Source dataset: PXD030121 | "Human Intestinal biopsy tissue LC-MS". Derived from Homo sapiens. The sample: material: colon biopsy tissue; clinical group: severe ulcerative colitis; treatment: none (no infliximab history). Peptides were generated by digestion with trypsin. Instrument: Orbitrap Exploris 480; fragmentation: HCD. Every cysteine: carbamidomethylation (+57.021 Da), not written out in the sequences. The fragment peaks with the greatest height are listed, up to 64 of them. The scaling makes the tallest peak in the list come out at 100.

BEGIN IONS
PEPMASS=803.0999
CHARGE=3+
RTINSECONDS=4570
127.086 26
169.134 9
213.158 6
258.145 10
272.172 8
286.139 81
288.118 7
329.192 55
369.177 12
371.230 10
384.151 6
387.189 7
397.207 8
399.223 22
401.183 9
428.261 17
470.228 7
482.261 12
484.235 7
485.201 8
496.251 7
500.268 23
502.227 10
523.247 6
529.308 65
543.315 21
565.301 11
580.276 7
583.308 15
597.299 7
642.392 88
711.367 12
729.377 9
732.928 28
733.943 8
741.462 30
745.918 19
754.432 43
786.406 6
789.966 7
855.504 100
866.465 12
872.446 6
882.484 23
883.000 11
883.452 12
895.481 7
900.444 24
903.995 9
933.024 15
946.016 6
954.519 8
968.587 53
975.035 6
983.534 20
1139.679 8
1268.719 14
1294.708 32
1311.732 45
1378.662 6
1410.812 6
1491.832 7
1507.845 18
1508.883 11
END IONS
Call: ADVLTTGAGNPVGDK(+43.01)LNVITVGPR
Confidence in the match: 90%
Modifications: carbamylation on K15 | Molecular formula: C103H175N31O35 | Precursor mass error: -3.7 ppm | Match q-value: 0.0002 | Species: Homo sapiens
Matched peaks: 855.504 (y8); 642.392 (y6); 286.139 (b3); 529.308 (y5); 329.192 (y3); 968.587 (y9); 1311.732 (y12); 754.432 (y14++); 1294.708 (y12-NH3); 741.462 (y7); 900.444 (b10); 500.268 (b5); 399.223 (b4); 745.918 (y14-NH3++); 1507.845 (y14); 428.261 (y4); 583.308 (b6-H2O); 369.177 (internal PVGD); 883.452 (b18++); 711.367 (b8-H2O); 482.261 (b5-H2O); 371.230 (y7++); 258.145 (a3); 903.995 (y18++); 729.377 (b8); 1139.679 (y10); 954.519 (y19++); 272.172 (y2); 895.481 (y18-NH3++); 1410.812 (y13); 786.406 (b9); 872.446 (a10); 213.158 (internal VL)